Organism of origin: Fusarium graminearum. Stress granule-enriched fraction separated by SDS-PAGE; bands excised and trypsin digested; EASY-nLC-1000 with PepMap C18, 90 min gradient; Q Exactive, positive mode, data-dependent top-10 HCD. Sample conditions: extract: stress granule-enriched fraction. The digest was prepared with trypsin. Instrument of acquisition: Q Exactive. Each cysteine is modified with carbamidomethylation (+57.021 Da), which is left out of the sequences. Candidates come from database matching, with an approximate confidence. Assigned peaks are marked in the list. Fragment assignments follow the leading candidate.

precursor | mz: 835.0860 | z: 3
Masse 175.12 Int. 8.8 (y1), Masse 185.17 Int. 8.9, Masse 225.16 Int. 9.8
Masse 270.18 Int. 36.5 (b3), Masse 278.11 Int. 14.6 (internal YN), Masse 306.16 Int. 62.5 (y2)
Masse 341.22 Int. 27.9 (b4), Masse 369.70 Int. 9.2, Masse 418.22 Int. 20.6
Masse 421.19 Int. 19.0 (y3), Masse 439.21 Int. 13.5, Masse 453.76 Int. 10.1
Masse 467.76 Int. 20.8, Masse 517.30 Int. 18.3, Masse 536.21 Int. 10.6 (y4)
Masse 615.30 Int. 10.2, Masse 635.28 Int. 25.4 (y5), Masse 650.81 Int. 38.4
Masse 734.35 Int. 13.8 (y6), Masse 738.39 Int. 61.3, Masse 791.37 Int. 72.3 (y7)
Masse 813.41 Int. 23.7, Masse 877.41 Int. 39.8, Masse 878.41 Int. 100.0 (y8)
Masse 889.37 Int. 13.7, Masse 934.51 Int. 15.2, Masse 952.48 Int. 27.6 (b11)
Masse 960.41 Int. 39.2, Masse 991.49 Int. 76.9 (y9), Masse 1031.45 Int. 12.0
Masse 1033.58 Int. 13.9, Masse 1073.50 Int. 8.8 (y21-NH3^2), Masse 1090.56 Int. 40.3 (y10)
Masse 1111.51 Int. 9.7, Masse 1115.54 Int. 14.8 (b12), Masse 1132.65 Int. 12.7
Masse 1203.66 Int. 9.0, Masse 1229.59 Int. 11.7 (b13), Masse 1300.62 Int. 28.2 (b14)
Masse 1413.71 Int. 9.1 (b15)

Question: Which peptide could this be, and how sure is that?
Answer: {"VAVAPDGN[+0.9840]GGLYNALVLSGVVDDMR": "highly likely, 90%"}

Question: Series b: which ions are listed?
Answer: b3, b4, b11, b12, b13, b14 and b15.

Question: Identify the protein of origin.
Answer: UDP-N-acetylglucosamine diphosphorylase (FUG_LOCUS258035, A0A2H3HQG1, Gibberella zeae), residues 234 to 258.

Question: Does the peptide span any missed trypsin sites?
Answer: No site was missed.